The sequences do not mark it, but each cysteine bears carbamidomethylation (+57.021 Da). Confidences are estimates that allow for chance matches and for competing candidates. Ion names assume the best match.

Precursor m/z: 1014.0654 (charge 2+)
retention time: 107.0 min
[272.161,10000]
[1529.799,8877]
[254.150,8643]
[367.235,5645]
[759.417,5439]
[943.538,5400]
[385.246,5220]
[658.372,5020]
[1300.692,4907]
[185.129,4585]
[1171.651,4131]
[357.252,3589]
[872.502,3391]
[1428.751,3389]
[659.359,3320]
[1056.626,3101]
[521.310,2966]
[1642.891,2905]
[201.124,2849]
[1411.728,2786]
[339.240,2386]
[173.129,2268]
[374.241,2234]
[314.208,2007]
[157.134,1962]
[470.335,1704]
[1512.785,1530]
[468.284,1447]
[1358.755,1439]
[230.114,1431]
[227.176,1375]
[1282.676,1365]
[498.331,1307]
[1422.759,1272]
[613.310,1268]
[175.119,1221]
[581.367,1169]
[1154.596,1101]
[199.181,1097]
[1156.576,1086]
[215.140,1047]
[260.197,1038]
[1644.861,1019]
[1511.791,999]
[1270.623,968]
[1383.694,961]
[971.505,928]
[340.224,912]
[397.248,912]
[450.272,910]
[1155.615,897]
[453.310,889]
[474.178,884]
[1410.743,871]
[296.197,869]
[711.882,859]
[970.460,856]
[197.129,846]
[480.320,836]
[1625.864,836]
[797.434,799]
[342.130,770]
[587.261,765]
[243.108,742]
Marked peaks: 260.197 [y2 +LK]; 374.241 [y3 +N]; 521.310 [y4 +F]; 658.372 [y5 +H]; 759.417 [y6 +T]; 872.502 [y7 +L]; 943.538 [y8 +A]; 1056.626 [y9 +I]; 1171.651 [y10 +D]; 1300.692 [y11 +E]; 1428.751 [y12 +Q]; 1529.799 [y13 +T]; 1642.891 [y14 +L]; 185.129 [b2 +LA]; 272.161 [b3 +S]; 385.246 [b4 +L]; 498.331 [b5 +L]; 971.505 [b9]; 1282.676 [y11-H2O]; 1410.743 [y12-H2O]; 1411.728 [y12-NH3]; 1511.791 [y13-H2O]; 1512.785 [y13-NH3]; 1625.864 [y14-NH3]; 254.150 [b3-H2O]; 367.235 [b4-H2O]; 480.320 [b5-H2O]; 581.367 [b6-H2O]; 157.134 [a2]; 357.252 [a4]; 470.335 [a5]; 173.129 [SL-CO internal]; 197.129 [LT-H2O internal]; 199.181 [LL-CO internal]; 201.124 [SL internal]; 215.140 [LT internal]; 227.176 [LL internal]; 230.114 [TQ internal]; 296.197 [SLL-H2O internal]; 314.208 [SLL internal]
Call: LASLLTQEDIALTHFNLK - firm
Error: +3.1 ppm | Explained intensity: 81% | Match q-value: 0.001 | Observed mass: 2026.116 Da

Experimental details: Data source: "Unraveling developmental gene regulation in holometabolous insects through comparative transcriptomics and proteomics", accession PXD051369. This one is from Bombyx mori. Conditions of this sample: material: whole animal; time: egg, freshly laid (white); stage: egg. Digestion was done with trypsin. Instrument = Orbitrap Exploris 480; fragmentation = HCD.